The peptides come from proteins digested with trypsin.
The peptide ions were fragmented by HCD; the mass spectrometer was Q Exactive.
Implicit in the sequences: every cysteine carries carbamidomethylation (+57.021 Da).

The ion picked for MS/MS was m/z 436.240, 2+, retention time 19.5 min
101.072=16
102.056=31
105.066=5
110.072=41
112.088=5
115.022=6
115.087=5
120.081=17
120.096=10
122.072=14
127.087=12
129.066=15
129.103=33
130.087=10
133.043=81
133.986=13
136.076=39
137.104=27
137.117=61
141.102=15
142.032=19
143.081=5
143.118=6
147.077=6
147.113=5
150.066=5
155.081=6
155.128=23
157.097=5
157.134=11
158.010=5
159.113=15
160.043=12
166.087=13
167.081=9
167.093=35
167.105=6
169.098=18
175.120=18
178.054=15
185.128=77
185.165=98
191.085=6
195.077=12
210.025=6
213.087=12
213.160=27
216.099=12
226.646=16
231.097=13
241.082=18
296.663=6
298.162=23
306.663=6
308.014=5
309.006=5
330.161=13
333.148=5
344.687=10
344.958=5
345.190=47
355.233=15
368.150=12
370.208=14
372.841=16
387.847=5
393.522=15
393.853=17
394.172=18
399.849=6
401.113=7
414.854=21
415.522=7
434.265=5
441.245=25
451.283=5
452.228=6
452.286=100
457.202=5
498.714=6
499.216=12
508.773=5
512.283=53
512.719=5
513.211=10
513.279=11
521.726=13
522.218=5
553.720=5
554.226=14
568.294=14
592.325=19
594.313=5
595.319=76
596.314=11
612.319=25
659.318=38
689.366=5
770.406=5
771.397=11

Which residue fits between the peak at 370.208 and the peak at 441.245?
The separation is 71.037, consistent with alanine (A) at residue mass 71.037.

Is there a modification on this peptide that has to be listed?
Yes, record oxidation on M3 and a heavy SILAC label on R8.

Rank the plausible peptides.
LVM[Oxidation]AAANR[Label:13C(6)15N(4)] 99%

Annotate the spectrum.
185.128: y1
185.165: a2
213.160: b2
298.162: y6-64^2
330.161: y6^2
370.208: y3
441.245: y4
512.283: y5
595.319: y6-64
659.318: y6

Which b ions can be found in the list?
b2.

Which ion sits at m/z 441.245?
The m/z 441.245 peak is y4, meaning the last 4 residues (AANR), charge 1+.

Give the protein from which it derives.
Trifunctional enzyme subunit beta, mitochondrial (HADHB, P55084, Homo sapiens), residues 437 to 444.